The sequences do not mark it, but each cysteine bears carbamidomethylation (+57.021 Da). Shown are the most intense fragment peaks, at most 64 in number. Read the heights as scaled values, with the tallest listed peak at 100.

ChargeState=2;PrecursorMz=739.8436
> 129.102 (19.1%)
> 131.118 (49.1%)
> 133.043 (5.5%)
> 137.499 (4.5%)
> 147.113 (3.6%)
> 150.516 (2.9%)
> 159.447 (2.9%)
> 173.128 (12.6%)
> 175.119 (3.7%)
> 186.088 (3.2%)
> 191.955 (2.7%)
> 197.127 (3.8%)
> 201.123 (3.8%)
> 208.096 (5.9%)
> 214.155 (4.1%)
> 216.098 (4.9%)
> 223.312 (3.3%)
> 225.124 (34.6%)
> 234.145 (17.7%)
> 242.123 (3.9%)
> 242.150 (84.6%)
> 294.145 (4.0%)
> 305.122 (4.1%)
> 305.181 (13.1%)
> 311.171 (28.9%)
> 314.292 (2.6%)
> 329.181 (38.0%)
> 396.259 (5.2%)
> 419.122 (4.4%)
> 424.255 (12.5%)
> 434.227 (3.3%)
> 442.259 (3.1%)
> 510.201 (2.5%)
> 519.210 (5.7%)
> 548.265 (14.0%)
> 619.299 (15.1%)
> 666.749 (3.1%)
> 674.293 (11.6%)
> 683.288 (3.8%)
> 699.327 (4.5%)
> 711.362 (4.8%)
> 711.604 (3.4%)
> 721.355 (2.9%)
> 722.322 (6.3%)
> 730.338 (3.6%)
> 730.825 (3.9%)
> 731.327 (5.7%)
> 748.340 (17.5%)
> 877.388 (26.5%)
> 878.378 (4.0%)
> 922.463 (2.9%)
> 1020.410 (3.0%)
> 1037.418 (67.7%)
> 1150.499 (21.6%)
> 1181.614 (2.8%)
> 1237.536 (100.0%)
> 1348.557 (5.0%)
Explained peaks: 1237.536: y11, 242.150: b2, 1037.418: y9, 329.181: b3, 225.124: b2-NH3, 311.171: b3-H2O, 877.388: y8, 1150.499: y10, 129.102: y1-H2O, 234.145: y2, 748.340: y7, 619.299: y6, 548.265: y5, 305.181: y3, 173.128: internal-SI-CO, 424.255: b4-H2O, 674.293: y12-H2O(2+), 731.327: b6, 519.210: y9(2+), 133.043: imm. C(cam), 1348.557: y12-NH3, 216.098: internal-QS, 419.122: internal-CEE, 214.155: a2, 730.825: precursor-H2O(2+), 201.123: internal-SI, 683.288: y12(2+), 147.113: y1, 730.338: y7-H2O, 434.227: y4, 186.088: internal-AN, 442.259: b4, 1020.410: y9-NH3, 510.201: y9-H2O(2+)
ID: LQSICEEANEASK (almost certain, 99%)
Formula: C59H99N17O25S; Calculated monoisotopic mass: 1477.6719 Da; Error: +0.5 ppm; Backbone bonds with an ion: 12 of 12; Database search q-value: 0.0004; Protein's organism: Psylliodes chrysocephalus; Observed mass: 1477.673 Da

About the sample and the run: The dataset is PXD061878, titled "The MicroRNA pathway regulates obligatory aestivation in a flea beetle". Taxonomy: Psylliodes chrysocephalus. The sample: material: whole body, adult females (pool of 4). The protease here was trypsin. Setup: Q Exactive, HCD.